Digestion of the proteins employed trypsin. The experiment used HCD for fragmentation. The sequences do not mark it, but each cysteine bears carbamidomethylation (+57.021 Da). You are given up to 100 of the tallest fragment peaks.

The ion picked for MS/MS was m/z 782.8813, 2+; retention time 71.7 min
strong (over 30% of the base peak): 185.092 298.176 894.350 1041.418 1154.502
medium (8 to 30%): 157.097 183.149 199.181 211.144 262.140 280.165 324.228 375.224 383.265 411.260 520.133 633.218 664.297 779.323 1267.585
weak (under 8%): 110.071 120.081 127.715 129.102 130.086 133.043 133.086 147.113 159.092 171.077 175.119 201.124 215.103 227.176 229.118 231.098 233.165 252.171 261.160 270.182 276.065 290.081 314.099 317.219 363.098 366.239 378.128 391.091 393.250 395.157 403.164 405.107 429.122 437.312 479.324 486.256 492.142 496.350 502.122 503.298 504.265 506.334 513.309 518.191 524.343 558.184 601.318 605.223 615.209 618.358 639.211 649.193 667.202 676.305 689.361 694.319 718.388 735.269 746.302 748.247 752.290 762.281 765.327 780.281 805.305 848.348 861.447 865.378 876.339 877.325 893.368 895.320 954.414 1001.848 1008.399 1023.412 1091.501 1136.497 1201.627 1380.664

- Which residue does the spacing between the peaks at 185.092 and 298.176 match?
  The distance between the peaks is 113.084, which fits the residue mass of leucine or isoleucine (L/I), 113.084.

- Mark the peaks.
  [(120.08, "Imm-F"), (129.10, "y1-H2O"), (130.09, "y1-NH3"), (133.04, "Imm-C(cam)"), (147.11, "y1"), (157.10, "a2"), (183.15, "PL-CO internal"), (185.09, "b2"), (199.18, "LI-CO internal"), (201.12, "LD-CO internal"), (211.14, "PL internal"), (227.18, "LI internal"), (229.12, "LD internal"), (233.17, "IF-CO internal"), (261.16, "IF internal"), (262.14, "y2"), (270.18, "a3"), (276.07, "DC internal"), (280.17, "b3-H2O"), (290.08, "CE internal"), (298.18, "b3"), (324.23, "PLI internal"), (375.22, "y3"), (378.13, "FN[Deamidated]D internal"), (383.27, "a4"), (391.09, "N[Deamidated]DC internal"), (393.25, "b4-H2O"), (403.16, "CEL internal"), (405.11, "DCE internal"), (411.26, "b4"), (437.31, "PLII internal"), (486.26, "y4-H2O"), (496.35, "a5"), (504.27, "y4"), (506.33, "b5-H2O"), (518.19, "DCEL internal"), (520.13, "N[Deamidated]DCE internal"), (524.34, "b5"), (664.30, "y5"), (779.32, "y6"), (876.34, "y7-H2O"), (877.33, "y7-NH3"), (894.35, "y7"), (1023.41, "y8-H2O"), (1041.42, "y8"), (1136.50, "y9-H2O"), (1154.50, "y9"), (1267.59, "y10"), (1380.66, "y11")]

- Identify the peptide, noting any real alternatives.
  SPLIIFN[Deamidated]DCELDK
Confidence: 99%